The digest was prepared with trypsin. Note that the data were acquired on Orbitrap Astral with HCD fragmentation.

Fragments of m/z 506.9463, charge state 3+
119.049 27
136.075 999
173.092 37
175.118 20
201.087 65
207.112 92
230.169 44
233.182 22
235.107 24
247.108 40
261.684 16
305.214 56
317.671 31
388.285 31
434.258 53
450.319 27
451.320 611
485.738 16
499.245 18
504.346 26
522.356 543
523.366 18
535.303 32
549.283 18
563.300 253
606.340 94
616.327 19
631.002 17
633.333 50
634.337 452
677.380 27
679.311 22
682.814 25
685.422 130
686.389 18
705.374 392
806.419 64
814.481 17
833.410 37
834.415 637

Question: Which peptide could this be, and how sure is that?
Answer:
1. (+304.21)-EEAAEYAK(+304.21), probability 99%

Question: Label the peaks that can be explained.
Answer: [(136.075, "imm(Y)"), (173.092, "internal-EA-CO"), (201.087, "internal-EA"), (207.112, "internal-YA-CO"), (235.107, "internal-YA"), (261.684, "y2++"), (305.214, "tag ion"), (434.258, "b1"), (451.320, "y1"), (504.346, "y2-H2O"), (522.356, "y2"), (535.303, "a2"), (563.300, "b2"), (606.340, "a3"), (616.327, "b3-H2O"), (634.337, "b3"), (677.380, "a4"), (685.422, "y3"), (705.374, "b4"), (806.419, "a5"), (834.415, "b5")]

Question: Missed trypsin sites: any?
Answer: None present.

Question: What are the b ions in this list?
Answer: b1, b2, b3, b4 and b5.